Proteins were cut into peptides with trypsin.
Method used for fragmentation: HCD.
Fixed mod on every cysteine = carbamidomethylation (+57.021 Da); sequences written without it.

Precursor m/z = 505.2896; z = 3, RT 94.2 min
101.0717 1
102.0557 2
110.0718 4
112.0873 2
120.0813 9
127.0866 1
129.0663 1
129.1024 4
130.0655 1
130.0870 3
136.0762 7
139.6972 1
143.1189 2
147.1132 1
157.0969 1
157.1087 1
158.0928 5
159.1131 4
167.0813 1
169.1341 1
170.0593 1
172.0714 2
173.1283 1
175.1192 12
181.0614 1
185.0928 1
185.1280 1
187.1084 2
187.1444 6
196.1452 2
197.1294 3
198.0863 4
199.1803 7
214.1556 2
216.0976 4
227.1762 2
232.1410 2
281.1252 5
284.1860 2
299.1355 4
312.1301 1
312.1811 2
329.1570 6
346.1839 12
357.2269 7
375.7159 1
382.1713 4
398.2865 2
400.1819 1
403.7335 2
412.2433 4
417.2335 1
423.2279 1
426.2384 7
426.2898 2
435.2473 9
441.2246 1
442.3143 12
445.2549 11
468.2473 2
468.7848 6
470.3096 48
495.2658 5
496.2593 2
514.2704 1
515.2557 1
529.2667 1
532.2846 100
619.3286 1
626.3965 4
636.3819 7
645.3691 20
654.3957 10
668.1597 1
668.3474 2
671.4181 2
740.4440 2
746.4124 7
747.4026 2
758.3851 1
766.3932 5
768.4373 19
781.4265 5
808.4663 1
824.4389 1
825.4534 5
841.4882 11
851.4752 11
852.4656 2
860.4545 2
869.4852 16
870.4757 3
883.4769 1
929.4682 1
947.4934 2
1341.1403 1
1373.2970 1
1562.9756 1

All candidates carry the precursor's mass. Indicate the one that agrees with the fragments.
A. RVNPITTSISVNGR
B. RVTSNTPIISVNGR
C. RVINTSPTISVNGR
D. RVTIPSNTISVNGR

Answer: D (RVTIPSNTISVNGR).

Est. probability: 0.99
Ions assigned:
mz,ion
112.0873,immonium R-NH3
157.0969,PS-CO internal
157.1087,y1-H2O
158.0928,y1-NH3
159.1131,SV-CO internal
167.0813,PS-H2O internal
172.0714,NG internal
175.1192,y1
185.0928,PS internal
187.1084,SV internal
198.0863,NT-H2O internal
216.0976,NT internal
232.1410,y2
281.1252,PSN-H2O internal
284.1860,b5^2
299.1355,PSN internal
329.1570,y3-NH3
346.1839,y3
357.2269,b3
375.7159,b7-H2O^2
400.1819,PSNT internal
426.2384,b8-H2O^2
435.2473,b8^2
442.3143,a4
445.2549,y4
470.3096,b4
514.2704,y5-H2O
515.2557,y5-NH3
532.2846,y5
626.3965,a6
636.3819,b6-H2O
645.3691,y6
654.3957,b6
740.4440,a7
746.4124,y7
768.4373,b7
841.4882,a8
851.4752,b8-H2O
852.4656,b8-NH3
860.4545,y8
869.4852,b8
947.4934,y9